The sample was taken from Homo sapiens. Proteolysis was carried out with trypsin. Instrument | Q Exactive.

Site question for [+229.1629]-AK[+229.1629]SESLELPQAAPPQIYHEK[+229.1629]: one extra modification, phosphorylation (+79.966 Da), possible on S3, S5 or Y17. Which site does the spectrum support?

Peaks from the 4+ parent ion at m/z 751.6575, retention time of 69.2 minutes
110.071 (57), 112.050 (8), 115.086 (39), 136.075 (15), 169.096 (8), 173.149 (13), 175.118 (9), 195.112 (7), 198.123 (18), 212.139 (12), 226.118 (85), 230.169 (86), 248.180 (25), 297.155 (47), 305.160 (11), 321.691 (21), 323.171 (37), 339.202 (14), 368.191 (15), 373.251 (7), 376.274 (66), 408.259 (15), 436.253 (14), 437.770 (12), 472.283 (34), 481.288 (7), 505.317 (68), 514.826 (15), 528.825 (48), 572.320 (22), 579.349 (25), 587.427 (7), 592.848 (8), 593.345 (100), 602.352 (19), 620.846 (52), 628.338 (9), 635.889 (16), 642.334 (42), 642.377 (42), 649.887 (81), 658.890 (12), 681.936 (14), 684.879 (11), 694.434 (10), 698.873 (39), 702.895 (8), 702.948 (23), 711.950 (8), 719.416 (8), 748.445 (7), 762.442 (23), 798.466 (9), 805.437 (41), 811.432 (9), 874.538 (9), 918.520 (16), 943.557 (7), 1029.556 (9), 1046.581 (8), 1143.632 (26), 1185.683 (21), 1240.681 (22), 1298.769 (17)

S5 accounts for b3++ at 373.251, b4++ at 437.770 and b4 at 874.538, which S3 cannot do. The observation of y8++ at 620.846, b7++ at 642.334 and y4 at 805.437 is consistent with S5 and inconsistent with Y17. The site of modification is S5; the peptide is [+229.1629]-AK[+229.1629]SES[+79.9663]LELPQAAPPQIYHEK[+229.1629].

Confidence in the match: 0.98
Fragment matches: 376.274 (y1); 505.317 (y2); 642.377 (y3); 321.691 (y3++); 805.437 (y4); 918.520 (y5); 1046.581 (y6); 1143.632 (y7); 572.320 (y7++); 1240.681 (y8); 620.846 (y8++); 373.251 (b3++); 874.538 (b4); 437.770 (b4++); 642.334 (b7++); 698.873 (b8++); 811.432 (b10++); 1029.556 (y6-NH3); 943.557 (b5-H3PO4); 472.283 (b5-H3PO4++); 528.825 (b6-H3PO4++); 1185.683 (b7-H3PO4); 593.345 (b7-H3PO4++); 1298.769 (b8-H3PO4); 649.887 (b8-H3PO4++); 762.442 (b10-H3PO4++); 169.096 (internal AP); 195.112 (internal PP); 198.123 (internal PQ-CO); 226.118 (internal PQ); 297.155 (internal PQA); 323.171 (internal PPQ); 339.202 (internal LPQ); 368.191 (internal PQAA); 436.253 (internal PPQI); 110.071 (immonium H); 136.075 (immonium Y); 230.169 (whole tag)